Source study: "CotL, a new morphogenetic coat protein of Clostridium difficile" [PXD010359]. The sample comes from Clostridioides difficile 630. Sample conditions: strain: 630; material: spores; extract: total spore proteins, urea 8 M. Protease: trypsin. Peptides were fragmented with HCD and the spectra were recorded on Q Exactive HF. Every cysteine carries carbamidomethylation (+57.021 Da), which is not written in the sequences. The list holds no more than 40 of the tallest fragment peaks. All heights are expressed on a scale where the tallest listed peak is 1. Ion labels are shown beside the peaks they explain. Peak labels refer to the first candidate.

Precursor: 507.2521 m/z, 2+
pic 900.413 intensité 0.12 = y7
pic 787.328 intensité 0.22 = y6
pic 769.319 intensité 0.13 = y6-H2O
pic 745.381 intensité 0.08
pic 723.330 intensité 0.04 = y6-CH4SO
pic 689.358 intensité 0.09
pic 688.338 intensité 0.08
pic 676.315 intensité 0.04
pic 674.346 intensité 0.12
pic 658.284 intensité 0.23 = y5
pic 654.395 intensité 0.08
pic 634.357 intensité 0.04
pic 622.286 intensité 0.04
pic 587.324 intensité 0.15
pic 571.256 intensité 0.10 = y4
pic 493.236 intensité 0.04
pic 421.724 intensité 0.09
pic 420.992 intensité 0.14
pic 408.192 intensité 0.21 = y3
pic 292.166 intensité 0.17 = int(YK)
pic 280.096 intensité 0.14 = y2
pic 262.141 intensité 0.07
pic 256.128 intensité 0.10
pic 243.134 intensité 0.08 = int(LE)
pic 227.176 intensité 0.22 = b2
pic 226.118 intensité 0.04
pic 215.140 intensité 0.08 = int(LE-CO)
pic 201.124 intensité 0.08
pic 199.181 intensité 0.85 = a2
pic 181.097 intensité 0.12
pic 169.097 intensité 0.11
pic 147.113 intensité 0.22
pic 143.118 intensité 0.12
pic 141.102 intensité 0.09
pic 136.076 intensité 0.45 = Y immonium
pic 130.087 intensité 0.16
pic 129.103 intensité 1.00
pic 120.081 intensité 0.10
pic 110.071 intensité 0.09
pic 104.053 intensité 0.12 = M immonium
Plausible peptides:
* ILESYKNM[+15.9949] (confidence 0.99)
PTMs: oxidation on M8; Elemental formula: C44H72N10O15S; Calculated monoisotopic mass: 1012.4899 Da; Precursor mass error: -0.3 ppm; Bond coverage: 6 of 7; From protein: Spore coat protein CotB (cotB, Q18C29); Species: Clostridioides difficile; Observed mass: 1012.490 Da; Stretches of unproven order: N7-M8